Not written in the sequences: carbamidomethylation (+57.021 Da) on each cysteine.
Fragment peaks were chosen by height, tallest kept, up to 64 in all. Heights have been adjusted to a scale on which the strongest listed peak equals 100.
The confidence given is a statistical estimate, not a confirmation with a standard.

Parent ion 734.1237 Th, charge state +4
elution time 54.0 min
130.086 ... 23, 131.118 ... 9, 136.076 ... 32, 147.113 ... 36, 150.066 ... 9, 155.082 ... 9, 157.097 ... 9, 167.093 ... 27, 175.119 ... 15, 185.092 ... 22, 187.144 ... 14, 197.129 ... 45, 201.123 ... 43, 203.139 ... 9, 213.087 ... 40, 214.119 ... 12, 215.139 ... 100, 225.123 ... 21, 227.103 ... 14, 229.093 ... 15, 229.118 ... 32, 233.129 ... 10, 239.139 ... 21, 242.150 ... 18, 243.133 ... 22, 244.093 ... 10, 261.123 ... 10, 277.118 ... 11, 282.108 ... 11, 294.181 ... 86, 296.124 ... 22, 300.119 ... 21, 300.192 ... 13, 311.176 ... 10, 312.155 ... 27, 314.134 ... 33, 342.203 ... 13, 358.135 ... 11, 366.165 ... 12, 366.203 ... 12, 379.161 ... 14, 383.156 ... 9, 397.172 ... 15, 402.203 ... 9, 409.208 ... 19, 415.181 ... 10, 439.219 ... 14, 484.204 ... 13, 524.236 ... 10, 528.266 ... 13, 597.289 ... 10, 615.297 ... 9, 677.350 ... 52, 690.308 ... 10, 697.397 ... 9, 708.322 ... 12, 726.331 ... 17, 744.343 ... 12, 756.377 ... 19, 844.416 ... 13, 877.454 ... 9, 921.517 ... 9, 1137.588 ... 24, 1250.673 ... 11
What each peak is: y1 +K 147.11, y2 +F 294.18, y3 +D 409.21, y4 +D 524.24, y7 +LRK 921.52, y9 +SE 1137.59, y10 +I 1250.67, b2 +EI 243.13, b7 744.34, y1-NH3 130.09, b2-H2O 225.12, b3-H2O 312.16, b7-H2O 726.33, a2 215.14, internal SPD-H2O 282.11, internal PDT-H2O 296.12, internal SPD 300.12, internal PDT 314.13, internal LLD 342.20, internal NNE 358.14, internal PDTT 415.18, internal PDTTL 528.27
Likeliest peptide: EISPDTTLLDLQNNEISELRKDDFK
Estimated confidence: strong
Also possible: none found
Modifications: none
Molecular formula: C126H205N33O47
Explained intensity: 44%
Bonds covered: 9 of 24
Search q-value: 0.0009
Species: Equus caballus
Order taken from the database: E1-I2, S3-T7, L8-E15, S17-E18, L19-K21

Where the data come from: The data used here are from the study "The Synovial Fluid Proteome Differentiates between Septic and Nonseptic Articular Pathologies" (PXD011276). The sample was prepared from Equus caballus. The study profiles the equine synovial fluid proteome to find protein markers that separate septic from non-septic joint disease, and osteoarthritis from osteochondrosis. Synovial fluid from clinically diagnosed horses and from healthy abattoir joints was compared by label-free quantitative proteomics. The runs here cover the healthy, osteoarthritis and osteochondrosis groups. Experimental condition: material: synovial fluid; health: osteoarthritis; extract: ProteoMiner low-abundance protein enrichment, on-bead tryptic digest. Protein cleavage by trypsin. Acquisition was done on Q Exactive.